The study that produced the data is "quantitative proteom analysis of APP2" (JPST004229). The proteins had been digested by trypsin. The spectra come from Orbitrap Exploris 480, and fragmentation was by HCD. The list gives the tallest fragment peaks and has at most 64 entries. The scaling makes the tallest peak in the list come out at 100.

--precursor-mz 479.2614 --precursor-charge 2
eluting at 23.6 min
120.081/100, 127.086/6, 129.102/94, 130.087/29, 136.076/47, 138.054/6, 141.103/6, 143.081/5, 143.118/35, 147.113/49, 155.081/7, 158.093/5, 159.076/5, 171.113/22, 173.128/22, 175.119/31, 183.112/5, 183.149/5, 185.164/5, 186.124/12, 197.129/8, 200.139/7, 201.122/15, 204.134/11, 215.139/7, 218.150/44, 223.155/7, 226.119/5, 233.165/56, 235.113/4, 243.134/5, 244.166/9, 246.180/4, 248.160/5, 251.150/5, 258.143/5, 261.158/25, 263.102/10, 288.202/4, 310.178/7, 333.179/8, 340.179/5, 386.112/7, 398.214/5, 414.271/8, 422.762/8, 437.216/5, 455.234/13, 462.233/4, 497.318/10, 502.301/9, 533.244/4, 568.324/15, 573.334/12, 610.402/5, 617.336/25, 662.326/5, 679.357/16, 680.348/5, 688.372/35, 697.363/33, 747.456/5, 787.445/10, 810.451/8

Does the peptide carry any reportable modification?
No modifications to list.

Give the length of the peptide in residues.
A total of 8 residues.

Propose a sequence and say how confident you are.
{"FLELGHNK": "firm"}

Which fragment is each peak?
120.081: immonium F, 129.102: y(1)-H2O, 130.087: y(1)-NH3, 147.113: y(1), 233.165: a(2), 261.158: b(2), 340.179: b(6)-H2O^2+, 398.214: y(3), 437.216: internal ELGH, 455.234: y(4), 568.324: y(5), 679.357: b(6)-H2O, 697.363: b(6), 810.451: y(7)